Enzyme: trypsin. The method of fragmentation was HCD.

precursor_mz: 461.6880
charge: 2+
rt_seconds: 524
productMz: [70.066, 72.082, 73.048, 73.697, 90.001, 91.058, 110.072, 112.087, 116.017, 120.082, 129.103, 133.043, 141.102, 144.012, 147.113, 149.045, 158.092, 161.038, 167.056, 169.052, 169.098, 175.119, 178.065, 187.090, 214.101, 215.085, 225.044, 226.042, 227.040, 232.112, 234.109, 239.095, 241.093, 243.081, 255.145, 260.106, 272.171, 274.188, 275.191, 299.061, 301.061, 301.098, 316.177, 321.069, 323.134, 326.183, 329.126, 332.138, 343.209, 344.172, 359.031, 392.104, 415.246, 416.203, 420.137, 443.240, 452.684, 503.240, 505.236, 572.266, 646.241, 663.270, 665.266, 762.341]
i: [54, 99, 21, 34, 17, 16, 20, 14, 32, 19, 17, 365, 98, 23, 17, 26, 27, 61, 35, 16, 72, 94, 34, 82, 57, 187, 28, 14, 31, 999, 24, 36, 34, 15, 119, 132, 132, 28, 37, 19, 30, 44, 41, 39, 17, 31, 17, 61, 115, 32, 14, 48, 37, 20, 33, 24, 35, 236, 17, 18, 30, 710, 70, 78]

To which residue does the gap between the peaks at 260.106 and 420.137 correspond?
They sit 160.031 apart, and that matches cysteine (C) with carbamidomethylation (residue mass 160.031).

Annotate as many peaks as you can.
70.066 immonium P; 72.082 immonium V; 112.087 immonium R-NH3; 133.043 a1; 141.102 internal AP-CO; 158.092 y1-NH3; 169.098 internal AP; 175.119 y1; 232.112 a2; 255.145 y2-NH3; 260.106 b2; 272.171 y2; 321.069 internal C[Carbamidomethyl]C[Carbamidomethyl]; 326.183 y3-NH3; 329.126 internal C[Carbamidomethyl]AP; 332.138 y5++; 343.209 y3; 392.104 internal C[Carbamidomethyl]C[Carbamidomethyl]A; 420.137 b3; 452.684 precursor-H2O++; 503.240 y4; 646.241 y5-NH3; 663.270 y5; 762.341 y6

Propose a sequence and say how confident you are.
C[Carbamidomethyl]VC[Carbamidomethyl]C[Carbamidomethyl]APR
Chance of being right: 0.99

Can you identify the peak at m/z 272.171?
Identity of m/z 272.171: y2 - the last 2 residues (PR), charge 1+.

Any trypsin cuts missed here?
None were missed.